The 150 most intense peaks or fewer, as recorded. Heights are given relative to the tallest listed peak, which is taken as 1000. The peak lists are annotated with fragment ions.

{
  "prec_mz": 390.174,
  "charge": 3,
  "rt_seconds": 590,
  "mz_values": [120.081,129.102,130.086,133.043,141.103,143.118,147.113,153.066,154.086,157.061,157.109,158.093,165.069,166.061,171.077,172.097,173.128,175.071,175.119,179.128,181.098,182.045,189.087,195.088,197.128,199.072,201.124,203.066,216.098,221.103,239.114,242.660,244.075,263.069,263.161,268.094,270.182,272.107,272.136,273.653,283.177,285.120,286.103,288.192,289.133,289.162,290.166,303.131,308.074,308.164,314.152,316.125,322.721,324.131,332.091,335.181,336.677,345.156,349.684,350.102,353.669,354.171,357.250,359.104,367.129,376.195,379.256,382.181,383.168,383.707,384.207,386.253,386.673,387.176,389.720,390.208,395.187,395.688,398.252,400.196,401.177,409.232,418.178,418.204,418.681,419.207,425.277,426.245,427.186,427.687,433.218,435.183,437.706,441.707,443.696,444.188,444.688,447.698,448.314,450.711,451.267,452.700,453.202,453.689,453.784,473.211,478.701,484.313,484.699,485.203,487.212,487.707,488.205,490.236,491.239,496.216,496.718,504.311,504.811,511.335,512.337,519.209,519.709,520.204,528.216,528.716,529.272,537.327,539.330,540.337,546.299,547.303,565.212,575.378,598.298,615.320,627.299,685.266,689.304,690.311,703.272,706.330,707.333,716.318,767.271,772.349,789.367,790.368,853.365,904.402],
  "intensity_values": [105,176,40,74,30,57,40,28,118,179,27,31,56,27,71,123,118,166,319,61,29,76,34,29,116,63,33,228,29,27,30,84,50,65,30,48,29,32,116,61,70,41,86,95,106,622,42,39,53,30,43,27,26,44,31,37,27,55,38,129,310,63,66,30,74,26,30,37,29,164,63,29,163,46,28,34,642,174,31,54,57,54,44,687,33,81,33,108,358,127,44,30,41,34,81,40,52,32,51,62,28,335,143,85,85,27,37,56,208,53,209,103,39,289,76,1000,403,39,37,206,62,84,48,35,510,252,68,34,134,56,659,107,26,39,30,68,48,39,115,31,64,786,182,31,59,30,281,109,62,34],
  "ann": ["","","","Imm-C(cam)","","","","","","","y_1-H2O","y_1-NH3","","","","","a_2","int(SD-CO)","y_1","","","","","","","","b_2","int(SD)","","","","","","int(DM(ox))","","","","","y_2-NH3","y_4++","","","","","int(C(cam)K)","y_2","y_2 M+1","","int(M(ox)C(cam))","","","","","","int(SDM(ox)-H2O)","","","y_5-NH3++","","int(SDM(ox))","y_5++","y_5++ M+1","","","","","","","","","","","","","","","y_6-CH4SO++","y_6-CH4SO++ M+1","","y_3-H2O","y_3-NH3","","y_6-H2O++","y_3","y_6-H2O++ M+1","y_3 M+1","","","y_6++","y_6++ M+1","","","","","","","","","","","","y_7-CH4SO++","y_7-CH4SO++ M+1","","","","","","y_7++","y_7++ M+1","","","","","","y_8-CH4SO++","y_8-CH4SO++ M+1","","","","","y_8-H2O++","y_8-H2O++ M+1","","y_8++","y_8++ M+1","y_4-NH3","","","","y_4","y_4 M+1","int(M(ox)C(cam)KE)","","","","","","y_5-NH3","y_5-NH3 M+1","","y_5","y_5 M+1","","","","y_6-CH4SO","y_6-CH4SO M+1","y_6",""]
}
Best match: ISDM(ox)C(cam)KENR - very high, 99%
Formula: C44H77N15O18S2 | Matched intensity: 63% | Cleavages seen: 8 of 8 | Protein match: DNA replication licensing factor MCM2 (MCM2, P49736) | Position in protein: 219-227 | Organism: Homo sapiens | Order not fixed by the main ion series: none

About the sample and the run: Species of origin: Homo sapiens. Conditions of this sample: clinical group: histologically normal; time: fetal; material: ovary; extract: basic reversed-phase peptide fractionation; method: basic reversed-phase fractionation, LTQ Orbitrap Elite; fraction: 23. Protease used: trypsin. Ions fragmented via HCD.